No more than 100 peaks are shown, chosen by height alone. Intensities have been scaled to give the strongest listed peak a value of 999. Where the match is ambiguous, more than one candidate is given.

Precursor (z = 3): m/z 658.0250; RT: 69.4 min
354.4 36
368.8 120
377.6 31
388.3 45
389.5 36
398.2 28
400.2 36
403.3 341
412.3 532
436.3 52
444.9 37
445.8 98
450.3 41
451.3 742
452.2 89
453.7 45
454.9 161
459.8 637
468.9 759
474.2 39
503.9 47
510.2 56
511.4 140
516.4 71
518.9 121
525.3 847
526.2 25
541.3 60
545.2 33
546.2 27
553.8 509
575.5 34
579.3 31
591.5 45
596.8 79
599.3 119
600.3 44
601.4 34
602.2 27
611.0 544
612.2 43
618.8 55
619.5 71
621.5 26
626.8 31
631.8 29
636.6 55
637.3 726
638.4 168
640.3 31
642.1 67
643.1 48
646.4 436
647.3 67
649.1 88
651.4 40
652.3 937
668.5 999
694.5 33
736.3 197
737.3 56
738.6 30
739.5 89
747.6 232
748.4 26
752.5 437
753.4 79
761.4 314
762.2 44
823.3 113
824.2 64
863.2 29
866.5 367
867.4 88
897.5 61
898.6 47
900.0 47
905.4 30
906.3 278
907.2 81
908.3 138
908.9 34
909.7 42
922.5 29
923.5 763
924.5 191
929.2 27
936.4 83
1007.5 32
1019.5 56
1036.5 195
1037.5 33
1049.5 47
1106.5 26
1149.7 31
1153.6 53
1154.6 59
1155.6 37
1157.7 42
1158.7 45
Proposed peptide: (tmtpro)-MYHSLLGNDWK(tmtpro) (prob. 0.99)
Modified residues: a TMTpro tag on the N-terminus and a TMTpro tag on K11; Calculated monoisotopic mass: 1971.0533 Da; Precursor error: -0.1 ppm; From protein: Transcription termination factor 1 (TTF1, Q15361); Residues: 630-640; Organism: Homo sapiens
Labelled peaks: {"368.8": "b3^2", "412.3": "b4^2", "436.3": "b1", "451.3": "y1", "452.2": "y1 isotope", "459.8": "b5-18^2", "468.9": "b5^2", "518.9": "y6^2", "525.3": "b6^2", "553.8": "b7^2", "599.3": "b2", "600.3": "b2 isotope", "611.0": "b8^2", "637.3": "y2", "638.4": "y2 isotope", "652.3": "parent-18^3", "668.5": "b9^2", "736.3": "b3", "737.3": "b3 isotope", "752.5": "y3", "753.4": "y3 isotope", "761.4": "b10^2", "823.3": "b4", "824.2": "b4 isotope", "866.5": "y4", "867.4": "y4 isotope", "923.5": "y5", "924.5": "y5 isotope", "936.4": "b5", "1036.5": "y6", "1037.5": "y6 isotope", "1049.5": "b6", "1106.5": "b7", "1149.7": "y7"}

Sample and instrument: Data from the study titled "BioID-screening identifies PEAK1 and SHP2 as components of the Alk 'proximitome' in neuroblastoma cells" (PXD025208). The biological source of the sample is Homo sapiens. Sample details: strain: neuroblastoma cell line expressing inducible ALK-BirA*; material: cells; extract: streptavidin pull-down of biotinylated proteins. For digestion, trypsin was used. Note that the data were acquired on Orbitrap Fusion Lumos with CID fragmentation. Fragment masses are of low resolution, good to about 0.5 m/z.